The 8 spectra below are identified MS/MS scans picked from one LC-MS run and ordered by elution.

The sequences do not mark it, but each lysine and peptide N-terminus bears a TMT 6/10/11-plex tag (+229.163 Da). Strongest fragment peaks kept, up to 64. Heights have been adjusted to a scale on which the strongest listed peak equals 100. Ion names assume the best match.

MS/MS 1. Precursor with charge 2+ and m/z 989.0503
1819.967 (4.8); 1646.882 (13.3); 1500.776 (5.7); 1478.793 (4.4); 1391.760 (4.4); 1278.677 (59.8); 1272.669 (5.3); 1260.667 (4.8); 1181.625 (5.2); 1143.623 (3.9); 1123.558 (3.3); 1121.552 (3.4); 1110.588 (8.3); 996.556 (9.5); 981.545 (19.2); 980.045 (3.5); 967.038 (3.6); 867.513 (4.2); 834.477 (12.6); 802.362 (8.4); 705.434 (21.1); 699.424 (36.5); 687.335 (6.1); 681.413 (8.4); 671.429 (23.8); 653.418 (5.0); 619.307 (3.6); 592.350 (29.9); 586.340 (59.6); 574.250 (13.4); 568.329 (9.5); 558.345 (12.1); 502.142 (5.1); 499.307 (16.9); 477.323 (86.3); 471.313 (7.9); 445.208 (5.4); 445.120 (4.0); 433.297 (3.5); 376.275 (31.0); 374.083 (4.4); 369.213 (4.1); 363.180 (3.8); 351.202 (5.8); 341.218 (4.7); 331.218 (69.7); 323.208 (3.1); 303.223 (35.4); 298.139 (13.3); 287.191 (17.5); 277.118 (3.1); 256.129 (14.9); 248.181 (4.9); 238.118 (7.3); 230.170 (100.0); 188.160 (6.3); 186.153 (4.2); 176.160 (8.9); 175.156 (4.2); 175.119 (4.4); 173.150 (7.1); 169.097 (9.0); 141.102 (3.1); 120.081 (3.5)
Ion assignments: y1 376.275, y2 477.323, y3 592.350, y4 705.434, y5 834.477, y6 981.545, y7 1110.588, y8 1181.625, y9 1278.677, y10 1391.760, y11 1478.793, y13 1646.882, b1 331.218, b3 499.307, b4 586.340, b5 699.424, b7 867.513, b8 996.556, b9 1143.623, b10 1272.669, b12 1500.776, y9-H2O 1260.667, b4-H2O 568.329, b5-H2O 681.413, a1 303.223, a3 471.313, a4 558.345, a5 671.429, precursor-H2O++ 980.045, internal-PA-CO 141.102, internal-PA 169.097, internal-PAS-H2O 238.118, internal-PAS 256.129, internal-EF 277.118, internal-PAE 298.139, internal-PASL 369.213, internal-PAEF 445.208, internal-PAEFE 574.250, internal-PAEFEI 687.335, F immonium 120.081, intact tag 230.170
Peptide call: TPASLPAEFEIDTK (prob. 99%)
PTMs: only the fixed ones; Chemical formula: C84[13C]8H147N17[15N]2O28; Bond coverage: 12 of 13; Protein's organism: Drosophila melanogaster; Observed mass: 1976.086 Da

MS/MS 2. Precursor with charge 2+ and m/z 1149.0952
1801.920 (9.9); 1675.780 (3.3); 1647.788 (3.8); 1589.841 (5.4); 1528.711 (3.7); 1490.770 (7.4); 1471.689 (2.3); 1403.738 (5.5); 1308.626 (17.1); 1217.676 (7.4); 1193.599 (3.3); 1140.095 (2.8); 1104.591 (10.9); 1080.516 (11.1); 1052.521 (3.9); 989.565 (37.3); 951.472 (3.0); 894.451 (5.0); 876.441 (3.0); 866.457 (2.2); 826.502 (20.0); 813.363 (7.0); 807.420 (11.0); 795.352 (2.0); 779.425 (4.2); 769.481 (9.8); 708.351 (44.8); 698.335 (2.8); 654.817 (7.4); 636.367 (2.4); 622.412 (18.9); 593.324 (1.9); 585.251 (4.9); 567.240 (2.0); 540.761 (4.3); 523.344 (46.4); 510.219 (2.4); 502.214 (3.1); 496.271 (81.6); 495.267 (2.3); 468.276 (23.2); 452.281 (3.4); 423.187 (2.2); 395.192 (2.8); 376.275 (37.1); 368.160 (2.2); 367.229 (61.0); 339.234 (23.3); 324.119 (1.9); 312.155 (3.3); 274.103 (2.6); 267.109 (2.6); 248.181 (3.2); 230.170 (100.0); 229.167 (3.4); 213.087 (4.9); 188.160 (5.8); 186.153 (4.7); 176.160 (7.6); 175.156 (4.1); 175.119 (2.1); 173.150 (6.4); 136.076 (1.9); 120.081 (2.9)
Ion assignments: y1 376.275, y2 523.344, y3 622.412, y4 769.481, y5 826.502, y6 989.565, y7 1104.591, y8 1217.676, y10 1403.738, y11 1490.770, y12 1589.841, y14 1801.920, b1 367.229, b2 496.271, b3 593.324, b4 708.351, b5 807.420, b6 894.451, b7 951.472, b8 1080.516, b8++ 540.761, b9 1193.599, b10 1308.626, b10++ 654.817, b11 1471.689, b12 1528.711, b13 1675.780, b6-H2O 876.441, a1 339.234, a2 468.276, a5 779.425, a6 866.457, a8 1052.521, a13 1647.788, precursor-H2O++ 1140.095, internal-PD 213.087, internal-SGE 274.103, internal-PDV 312.155, internal-YGF 368.160, internal-PDVSGE 585.251, F immonium 120.081, Y immonium 136.076, intact tag 230.170
Peptide call: HEPDVSGELDYGFVFK (prob. 99%)
PTMs: only the fixed ones; Chemical formula: C101[13C]8H159N21[15N]2O31; Bond coverage: 15 of 15; Protein's organism: Drosophila melanogaster; Observed mass: 2296.176 Da

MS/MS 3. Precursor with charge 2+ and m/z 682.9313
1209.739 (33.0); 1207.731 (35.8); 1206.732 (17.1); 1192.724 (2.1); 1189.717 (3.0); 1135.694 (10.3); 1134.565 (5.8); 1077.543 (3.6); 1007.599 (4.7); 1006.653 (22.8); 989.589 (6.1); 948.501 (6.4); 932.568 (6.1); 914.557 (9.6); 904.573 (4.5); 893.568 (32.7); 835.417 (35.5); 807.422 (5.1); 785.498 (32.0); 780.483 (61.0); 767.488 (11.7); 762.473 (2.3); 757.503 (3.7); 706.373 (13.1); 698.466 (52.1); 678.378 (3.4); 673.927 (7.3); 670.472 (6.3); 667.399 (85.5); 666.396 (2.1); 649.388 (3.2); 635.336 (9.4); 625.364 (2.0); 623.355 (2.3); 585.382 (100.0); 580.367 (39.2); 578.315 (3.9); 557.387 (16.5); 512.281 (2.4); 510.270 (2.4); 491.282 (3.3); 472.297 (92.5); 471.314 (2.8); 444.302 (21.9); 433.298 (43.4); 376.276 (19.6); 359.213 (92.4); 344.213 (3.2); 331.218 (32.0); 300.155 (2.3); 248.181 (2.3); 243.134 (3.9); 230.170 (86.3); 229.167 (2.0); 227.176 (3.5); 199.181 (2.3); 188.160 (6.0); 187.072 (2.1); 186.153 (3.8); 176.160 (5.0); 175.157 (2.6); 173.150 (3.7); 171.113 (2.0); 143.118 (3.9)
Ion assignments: y1 376.276, y2 433.298, y3 580.367, y4 667.399, y5 780.483, y6 893.568, y7 1006.653, b1 359.213, b2 472.297, b3 585.382, b4 698.466, b5 785.498, b6 932.568, b7 989.589, y4-H2O 649.388, y5-H2O 762.473, b5-H2O 767.488, b6-H2O 914.557, a1 331.218, a2 444.302, a3 557.387, a4 670.472, a5 757.503, a6 904.573, precursor-H2O++ 673.927, internal-LL-CO 199.181, internal-LL 227.176, intact tag 230.170
Peptide call: ELLLSFGK (prob. 99%)
PTMs: only the fixed ones; Chemical formula: C59[13C]8H111N11[15N]2O16; Bond coverage: 7 of 7; Protein's organism: Drosophila melanogaster; Observed mass: 1363.848 Da

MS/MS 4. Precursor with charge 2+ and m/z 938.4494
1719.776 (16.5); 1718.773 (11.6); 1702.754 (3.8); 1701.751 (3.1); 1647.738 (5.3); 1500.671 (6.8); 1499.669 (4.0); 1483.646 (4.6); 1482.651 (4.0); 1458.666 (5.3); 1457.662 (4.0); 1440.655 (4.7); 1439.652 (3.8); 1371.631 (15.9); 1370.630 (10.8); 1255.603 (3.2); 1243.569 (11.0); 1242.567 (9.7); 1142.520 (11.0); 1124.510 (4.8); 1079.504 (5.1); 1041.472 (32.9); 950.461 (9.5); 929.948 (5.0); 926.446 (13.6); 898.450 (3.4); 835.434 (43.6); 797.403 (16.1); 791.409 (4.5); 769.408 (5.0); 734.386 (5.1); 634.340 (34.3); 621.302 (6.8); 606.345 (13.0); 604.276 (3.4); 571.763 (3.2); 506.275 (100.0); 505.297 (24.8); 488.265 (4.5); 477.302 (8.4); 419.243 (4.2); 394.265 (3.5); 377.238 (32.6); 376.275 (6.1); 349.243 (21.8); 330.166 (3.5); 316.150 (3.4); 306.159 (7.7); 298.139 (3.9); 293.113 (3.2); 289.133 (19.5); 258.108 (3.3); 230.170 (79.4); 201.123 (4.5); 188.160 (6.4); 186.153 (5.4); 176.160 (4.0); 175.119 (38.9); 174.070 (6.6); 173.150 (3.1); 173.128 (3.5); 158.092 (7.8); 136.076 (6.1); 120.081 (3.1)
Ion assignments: y1 175.119, y2 306.159, y3 419.243, y4 506.275, y5 621.302, y6 734.386, y7 835.434, y8 950.461, y9 1079.504, y10 1242.567, y12 1499.669, b1 377.238, b2 505.297, b3 634.340, b4 797.403, b5 926.446, b6 1041.472, b7 1142.520, b8 1255.603, b9 1370.630, b10 1457.662, y1-NH3 158.092, y2-NH3 289.133, y4-H2O 488.265, y5-NH3 604.276, y12-NH3 1482.651, b7-H2O 1124.510, b10-H2O 1439.652, a1 349.243, a2 477.302, a3 606.345, a4 769.408, a5 898.450, precursor-NH3++ 929.948, internal-SI-CO 173.128, internal-SI 201.123, internal-QE 258.108, internal-EY 293.113, internal-LDS-H2O 298.139, internal-LDS 316.150, internal-DTL 330.166, F immonium 120.081, Y immonium 136.076, intact tag 230.170, y10 13C 1243.569, b9 13C 1371.631, b10-H2O 13C 1440.655, b10 13C 1458.666, y12-NH3 13C 1483.646, y12 13C 1500.671
Peptide call: FQEYEDTLDSIMR (prob. 99%)
PTMs: only the fixed ones; Chemical formula: C79[13C]4H127N18[15N]O28S; Bond coverage: 12 of 12; Protein's organism: Drosophila melanogaster; Observed mass: 1874.884 Da

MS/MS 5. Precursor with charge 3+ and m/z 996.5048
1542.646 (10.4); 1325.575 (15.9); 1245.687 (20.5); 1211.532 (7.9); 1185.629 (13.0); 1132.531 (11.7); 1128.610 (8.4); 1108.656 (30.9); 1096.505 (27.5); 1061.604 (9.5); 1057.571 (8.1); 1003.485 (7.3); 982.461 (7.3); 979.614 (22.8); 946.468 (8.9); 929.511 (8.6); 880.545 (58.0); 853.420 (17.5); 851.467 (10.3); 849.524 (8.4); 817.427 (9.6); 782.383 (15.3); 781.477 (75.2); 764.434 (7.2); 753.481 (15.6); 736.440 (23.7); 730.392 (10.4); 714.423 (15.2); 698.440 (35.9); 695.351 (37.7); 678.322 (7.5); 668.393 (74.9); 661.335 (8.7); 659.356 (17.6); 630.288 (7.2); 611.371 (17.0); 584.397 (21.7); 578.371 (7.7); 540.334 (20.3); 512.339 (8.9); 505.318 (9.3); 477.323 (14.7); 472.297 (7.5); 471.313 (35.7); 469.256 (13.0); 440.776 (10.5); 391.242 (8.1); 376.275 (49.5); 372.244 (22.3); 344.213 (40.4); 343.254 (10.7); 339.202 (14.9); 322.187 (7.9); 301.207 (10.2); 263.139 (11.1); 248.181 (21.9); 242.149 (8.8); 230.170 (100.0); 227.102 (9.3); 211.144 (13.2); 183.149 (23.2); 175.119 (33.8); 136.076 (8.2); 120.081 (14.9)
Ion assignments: y1 175.119, y2 322.187, y3 469.256, y5 695.351, y6 782.383, y7 853.420, y8 982.461, y9 1096.505, y10 1211.532, y12 1325.575, b1 344.213, b3 540.334, b4 611.371, b5 668.393, b6 781.477, b7 880.545, b8 979.614, b9 1108.656, y5-NH3 678.322, a3 512.339, a6 753.481, internal-PI-CO 183.149, internal-PI 211.144, internal-EP 227.102, internal-IQ 242.149, internal-PIQ 339.202, F immonium 120.081, intact tag 230.170
Peptide call: NPVAGIVVEPIQSEGGDNEASPEFFR (prob. 99%)
PTMs: only the fixed ones; Chemical formula: C129[13C]4H204N33[15N]O44; Bond coverage: 18 of 25; Observed mass: 2986.493 Da

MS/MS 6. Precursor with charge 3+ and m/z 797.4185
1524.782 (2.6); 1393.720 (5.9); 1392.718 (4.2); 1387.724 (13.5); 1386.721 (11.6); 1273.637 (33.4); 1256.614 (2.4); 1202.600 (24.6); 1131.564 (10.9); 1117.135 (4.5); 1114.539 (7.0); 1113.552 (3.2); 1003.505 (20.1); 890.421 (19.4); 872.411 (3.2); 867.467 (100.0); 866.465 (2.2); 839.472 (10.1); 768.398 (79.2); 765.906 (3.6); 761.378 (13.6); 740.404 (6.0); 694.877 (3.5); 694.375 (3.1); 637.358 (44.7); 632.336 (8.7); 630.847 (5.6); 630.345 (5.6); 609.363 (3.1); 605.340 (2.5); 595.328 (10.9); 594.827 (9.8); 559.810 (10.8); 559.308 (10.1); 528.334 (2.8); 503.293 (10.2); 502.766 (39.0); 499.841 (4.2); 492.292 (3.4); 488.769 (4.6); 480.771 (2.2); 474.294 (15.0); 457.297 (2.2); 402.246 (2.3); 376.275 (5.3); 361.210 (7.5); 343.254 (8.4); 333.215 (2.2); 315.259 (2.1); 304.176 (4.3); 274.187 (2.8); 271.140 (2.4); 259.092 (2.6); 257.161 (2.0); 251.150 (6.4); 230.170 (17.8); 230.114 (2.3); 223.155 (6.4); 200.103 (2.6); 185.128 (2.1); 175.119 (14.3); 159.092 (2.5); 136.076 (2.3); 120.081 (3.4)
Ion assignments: y1 175.119, y2 274.187, y3 402.246, y4 503.293, y5 632.336, y6 761.378, y7 890.421, y8 1003.505, y9 1131.564, y10 1202.600, y11 1273.637, y12 1386.721, b1 361.210, b2 474.294, b3 637.358, b4 768.398, b5 867.467, b6++ 502.766, b7++ 559.308, b8++ 594.827, b9++ 630.345, b10++ 694.375, y2-NH3 257.161, y7-H2O 872.411, y9-H2O 1113.552, y9-NH3 1114.539, y11-NH3 1256.614, a1 333.215, a3 609.363, a4 740.404, a5 839.472, internal-LA 185.128, internal-AQ 200.103, internal-HL-CO 223.155, internal-TQ 230.114, internal-HL 251.150, internal-EE 259.092, internal-AAQ 271.140, Y immonium 136.076, intact tag 230.170, b7++ 13C 559.810, b8++ 13C 595.328, b9++ 13C 630.847, b10++ 13C 694.877, y12 13C 1387.724
Peptide call: MLYMVHLAAQLEEETQVR (prob. 99%)
PTMs: only the fixed ones; Chemical formula: C102[13C]4H173N26[15N]O31S2; Bond coverage: 17 of 17; Observed mass: 2389.234 Da

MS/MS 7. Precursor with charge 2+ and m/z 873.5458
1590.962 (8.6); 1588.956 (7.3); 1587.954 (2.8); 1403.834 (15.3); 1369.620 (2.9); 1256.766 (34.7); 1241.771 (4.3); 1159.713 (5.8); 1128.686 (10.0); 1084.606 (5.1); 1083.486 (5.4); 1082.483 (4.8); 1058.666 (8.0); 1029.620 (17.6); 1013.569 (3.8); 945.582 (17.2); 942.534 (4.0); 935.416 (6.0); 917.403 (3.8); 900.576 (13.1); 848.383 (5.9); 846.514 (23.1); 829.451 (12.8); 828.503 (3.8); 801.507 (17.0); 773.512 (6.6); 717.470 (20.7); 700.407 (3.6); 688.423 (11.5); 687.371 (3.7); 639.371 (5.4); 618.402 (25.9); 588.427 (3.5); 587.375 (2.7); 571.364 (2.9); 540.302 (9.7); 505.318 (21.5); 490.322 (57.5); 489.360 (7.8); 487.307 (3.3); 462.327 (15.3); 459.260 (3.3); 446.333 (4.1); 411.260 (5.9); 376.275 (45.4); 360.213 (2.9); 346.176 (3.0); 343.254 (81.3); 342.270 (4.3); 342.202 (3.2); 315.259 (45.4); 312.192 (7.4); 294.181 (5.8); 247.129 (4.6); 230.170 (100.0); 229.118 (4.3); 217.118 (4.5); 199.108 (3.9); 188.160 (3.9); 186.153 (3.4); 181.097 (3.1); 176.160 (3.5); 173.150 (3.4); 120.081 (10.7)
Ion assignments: y1 376.275, y2 505.318, y3 618.402, y4 717.470, y5 846.514, y6 945.582, y7 1058.666, y8 1159.713, y9 1256.766, y10 1403.834, b1 343.254, b2 490.322, b3 587.375, b4 688.423, b5 801.507, b6 900.576, b7 1029.620, b8 1128.686, b9 1241.771, y2-H2O 487.307, y5-H2O 828.503, a1 315.259, a2 462.327, a5 773.512, internal-PT-H2O 181.097, internal-PT 199.108, internal-VE 229.118, internal-PTL-H2O 294.181, internal-PTL 312.192, internal-LVE 342.202, internal-FPT 346.176, internal-PTLV 411.260, internal-FPTL 459.260, internal-PTLVE 540.302, internal-PTLVEV 639.371, F immonium 120.081, intact tag 230.170
Peptide call: IFPTLVEVLEK (prob. 99%)
PTMs: only the fixed ones; Chemical formula: C78[13C]8H142N14[15N]2O21; Bond coverage: 10 of 10; Observed mass: 1745.077 Da

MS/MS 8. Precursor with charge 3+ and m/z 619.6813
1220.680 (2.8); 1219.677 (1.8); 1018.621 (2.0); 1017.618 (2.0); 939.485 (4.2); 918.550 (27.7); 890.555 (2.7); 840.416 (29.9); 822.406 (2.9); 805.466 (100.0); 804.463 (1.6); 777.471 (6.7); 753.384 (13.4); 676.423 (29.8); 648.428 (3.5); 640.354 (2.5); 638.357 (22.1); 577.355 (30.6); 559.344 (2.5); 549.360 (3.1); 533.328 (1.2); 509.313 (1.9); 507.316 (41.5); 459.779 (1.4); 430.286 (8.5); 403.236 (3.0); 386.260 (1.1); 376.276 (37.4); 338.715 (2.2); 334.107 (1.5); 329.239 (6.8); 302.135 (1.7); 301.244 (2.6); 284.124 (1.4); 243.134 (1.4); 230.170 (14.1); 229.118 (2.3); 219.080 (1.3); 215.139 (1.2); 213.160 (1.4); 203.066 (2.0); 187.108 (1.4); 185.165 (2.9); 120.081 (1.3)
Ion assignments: y1 376.276, y2 507.316, y3 638.357, y4 753.384, y5 840.416, y6 939.485, b1 329.239, b2 430.286, b3 577.355, b4 676.423, b5 805.466, b6 918.550, b7 1017.618, b9 1219.677, y5-H2O 822.406, b3-H2O 559.344, a1 301.244, a3 549.360, a4 648.428, a5 777.471, a6 890.555, internal-LV-CO 185.165, internal-VS 187.108, internal-SD 203.066, internal-LV 213.160, internal-EL-CO 215.139, internal-VE 229.118, internal-EL 243.134, internal-VSD-H2O 284.124, internal-VSD 302.135, internal-SDM 334.107, F immonium 120.081, intact tag 230.170, b7 13C 1018.621
Peptide call: VTFVELVSDMMK (prob. 99%)
PTMs: only the fixed ones; Chemical formula: C78[13C]8H143N15[15N]2O23S2; Bond coverage: 11 of 11; Protein's organism: Drosophila melanogaster; Observed mass: 1856.022 Da

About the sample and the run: The sample material stems from Drosophila melanogaster. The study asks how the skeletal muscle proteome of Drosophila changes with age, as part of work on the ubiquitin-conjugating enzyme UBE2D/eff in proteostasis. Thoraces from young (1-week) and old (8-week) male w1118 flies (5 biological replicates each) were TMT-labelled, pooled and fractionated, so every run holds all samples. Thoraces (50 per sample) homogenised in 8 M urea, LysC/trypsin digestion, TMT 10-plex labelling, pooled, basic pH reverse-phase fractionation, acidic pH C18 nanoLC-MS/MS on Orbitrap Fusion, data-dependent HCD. Digestion was done with trypsin. Instrument: Orbitrap Fusion (fragmentation by HCD).